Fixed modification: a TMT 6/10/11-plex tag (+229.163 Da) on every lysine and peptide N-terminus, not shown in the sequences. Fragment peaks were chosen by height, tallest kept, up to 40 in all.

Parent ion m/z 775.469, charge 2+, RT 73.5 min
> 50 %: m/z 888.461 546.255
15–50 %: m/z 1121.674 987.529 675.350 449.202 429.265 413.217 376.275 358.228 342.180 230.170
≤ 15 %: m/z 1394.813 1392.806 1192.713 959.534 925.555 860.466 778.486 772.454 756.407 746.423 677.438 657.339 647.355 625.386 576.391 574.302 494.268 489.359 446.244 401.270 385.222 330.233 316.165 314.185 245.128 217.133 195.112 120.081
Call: QAPVFTTSLK, 99%
PTMs: only the fixed ones
Matched intensity: 34%
Bond coverage: 8 of 9
Source protein: Titin (sls, Q9I7U4)
Residues the ladder does not order: P3-V4
Fragment assignments:
- 358.228: b1+
- 230.170: tag ion
- 429.265: b2+
- 1121.674: y8+
- 376.275: y1+
- 330.233: a1+
- 925.555: y6+
- 576.391: y3+
- 120.081: imm(F)
- 778.486: y5+
- 401.270: a2+
- 1192.713: y9+
- 677.438: y4+
- 625.386: b4+
- 489.359: y2+
- 772.454: b5+

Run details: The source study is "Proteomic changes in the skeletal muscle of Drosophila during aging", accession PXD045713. Source species: Drosophila melanogaster. The sample: run type: fraction series; strain: w1118; material: thorax (skeletal muscle), male; mixed conditions: age 1 week and 8 weeks; fraction: 5. Protease: trypsin. The measurements used Orbitrap Fusion as the mass spectrometer and HCD for fragmentation.